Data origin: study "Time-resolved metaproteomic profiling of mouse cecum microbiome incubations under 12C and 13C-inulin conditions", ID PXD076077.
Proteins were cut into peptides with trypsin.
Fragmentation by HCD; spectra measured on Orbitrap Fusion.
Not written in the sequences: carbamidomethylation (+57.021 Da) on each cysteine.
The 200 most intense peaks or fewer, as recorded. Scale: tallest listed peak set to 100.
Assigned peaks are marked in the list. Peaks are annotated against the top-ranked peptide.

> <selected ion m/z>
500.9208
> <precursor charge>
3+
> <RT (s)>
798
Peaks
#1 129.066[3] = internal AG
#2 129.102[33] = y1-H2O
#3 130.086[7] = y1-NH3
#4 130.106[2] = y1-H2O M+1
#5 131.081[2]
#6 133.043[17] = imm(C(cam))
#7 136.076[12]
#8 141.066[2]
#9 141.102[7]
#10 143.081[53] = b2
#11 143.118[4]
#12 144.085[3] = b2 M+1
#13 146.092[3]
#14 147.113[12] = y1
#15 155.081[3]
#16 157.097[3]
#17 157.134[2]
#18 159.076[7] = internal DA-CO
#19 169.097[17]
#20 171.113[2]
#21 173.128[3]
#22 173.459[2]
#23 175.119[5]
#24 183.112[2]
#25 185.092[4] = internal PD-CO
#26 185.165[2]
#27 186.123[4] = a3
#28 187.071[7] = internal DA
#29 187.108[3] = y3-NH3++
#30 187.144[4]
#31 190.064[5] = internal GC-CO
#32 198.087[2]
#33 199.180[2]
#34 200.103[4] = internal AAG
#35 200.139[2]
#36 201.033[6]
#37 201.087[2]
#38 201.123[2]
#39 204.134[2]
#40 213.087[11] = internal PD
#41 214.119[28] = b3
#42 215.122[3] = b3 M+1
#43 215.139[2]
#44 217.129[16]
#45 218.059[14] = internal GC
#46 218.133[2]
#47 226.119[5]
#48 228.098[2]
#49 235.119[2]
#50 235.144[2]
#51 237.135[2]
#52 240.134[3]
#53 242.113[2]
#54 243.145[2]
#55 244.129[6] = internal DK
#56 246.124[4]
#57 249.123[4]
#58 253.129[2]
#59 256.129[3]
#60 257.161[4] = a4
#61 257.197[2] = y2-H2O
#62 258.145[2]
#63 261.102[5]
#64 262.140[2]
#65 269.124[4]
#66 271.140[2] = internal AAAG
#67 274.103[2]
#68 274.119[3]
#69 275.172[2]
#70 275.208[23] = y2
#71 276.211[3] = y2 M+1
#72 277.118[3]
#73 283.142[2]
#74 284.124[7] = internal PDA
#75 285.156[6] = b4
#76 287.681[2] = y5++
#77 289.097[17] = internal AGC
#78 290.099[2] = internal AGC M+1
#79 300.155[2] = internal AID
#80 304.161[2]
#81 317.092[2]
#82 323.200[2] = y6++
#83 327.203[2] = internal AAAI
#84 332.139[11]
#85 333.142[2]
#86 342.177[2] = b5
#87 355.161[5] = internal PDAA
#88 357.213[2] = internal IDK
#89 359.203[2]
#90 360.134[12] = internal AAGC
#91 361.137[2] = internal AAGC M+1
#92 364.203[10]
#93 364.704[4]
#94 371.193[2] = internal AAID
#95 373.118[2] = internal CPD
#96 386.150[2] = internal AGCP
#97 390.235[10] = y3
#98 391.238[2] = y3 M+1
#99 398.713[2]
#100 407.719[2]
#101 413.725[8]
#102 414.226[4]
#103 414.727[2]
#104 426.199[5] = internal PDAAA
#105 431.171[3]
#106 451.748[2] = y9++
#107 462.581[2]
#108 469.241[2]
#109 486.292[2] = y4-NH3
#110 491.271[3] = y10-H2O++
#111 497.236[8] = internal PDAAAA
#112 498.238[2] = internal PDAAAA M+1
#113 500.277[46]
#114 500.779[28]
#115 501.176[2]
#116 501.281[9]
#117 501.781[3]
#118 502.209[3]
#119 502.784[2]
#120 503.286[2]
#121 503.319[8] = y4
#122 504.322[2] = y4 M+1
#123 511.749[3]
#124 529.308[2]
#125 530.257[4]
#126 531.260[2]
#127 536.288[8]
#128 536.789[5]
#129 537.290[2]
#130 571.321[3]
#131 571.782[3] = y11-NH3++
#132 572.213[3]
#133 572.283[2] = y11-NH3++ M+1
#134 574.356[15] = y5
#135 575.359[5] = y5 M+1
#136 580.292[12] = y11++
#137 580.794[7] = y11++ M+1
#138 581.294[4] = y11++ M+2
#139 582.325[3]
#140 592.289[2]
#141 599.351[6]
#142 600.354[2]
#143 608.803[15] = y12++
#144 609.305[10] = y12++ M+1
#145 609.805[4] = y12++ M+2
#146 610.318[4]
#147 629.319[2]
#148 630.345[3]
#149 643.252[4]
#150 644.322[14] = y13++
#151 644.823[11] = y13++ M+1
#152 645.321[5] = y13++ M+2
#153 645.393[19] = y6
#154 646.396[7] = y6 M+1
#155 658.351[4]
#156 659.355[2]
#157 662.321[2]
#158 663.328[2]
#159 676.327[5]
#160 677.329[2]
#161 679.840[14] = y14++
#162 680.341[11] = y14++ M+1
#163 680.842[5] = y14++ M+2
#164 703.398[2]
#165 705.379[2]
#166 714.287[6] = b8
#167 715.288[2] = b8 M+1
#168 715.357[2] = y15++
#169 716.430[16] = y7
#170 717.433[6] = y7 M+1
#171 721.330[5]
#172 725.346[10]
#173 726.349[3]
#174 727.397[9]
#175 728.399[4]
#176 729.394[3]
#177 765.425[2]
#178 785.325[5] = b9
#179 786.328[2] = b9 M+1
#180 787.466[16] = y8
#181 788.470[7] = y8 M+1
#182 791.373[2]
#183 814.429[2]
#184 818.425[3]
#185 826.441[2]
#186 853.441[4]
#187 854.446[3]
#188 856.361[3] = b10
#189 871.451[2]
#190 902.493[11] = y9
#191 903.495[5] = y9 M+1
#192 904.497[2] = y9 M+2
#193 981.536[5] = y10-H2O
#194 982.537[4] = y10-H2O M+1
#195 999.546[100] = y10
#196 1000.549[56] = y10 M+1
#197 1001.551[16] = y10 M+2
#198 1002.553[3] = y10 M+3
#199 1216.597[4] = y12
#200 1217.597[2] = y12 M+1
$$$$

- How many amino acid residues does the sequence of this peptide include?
  The peptide is 16 residues long.

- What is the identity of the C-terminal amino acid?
  That is lysine (K).

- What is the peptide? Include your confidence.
  AAAAGCPDAAAAIDKK, 0.99

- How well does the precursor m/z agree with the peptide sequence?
  Theoretical m/z 500.9207; mass error +0.2 ppm.

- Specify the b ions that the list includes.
  b2, b3, b4, b5, b8, b9 and b10.